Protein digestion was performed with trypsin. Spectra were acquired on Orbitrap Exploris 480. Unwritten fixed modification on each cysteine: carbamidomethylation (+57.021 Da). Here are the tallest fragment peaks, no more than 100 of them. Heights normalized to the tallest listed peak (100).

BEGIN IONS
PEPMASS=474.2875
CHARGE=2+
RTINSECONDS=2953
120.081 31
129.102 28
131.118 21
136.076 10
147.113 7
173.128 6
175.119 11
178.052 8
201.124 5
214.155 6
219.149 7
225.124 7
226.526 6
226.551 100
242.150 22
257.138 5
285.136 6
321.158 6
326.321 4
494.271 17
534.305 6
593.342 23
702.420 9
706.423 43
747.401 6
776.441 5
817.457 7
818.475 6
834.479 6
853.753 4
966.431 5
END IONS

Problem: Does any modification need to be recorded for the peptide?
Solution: Negative.

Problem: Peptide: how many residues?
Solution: Number of residues: 8.

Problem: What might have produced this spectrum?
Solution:
  IQLVGVYR | very high

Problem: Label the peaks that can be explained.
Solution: 175.119 [y1], 494.271 [y4], 593.342 [y5], 706.423 [y6], 834.479 [y7], 242.150 [b2], 321.158 [y2-NH3], 817.457 [y7-NH3], 225.124 [b2-NH3], 214.155 [a2], 136.076 [immonium Y]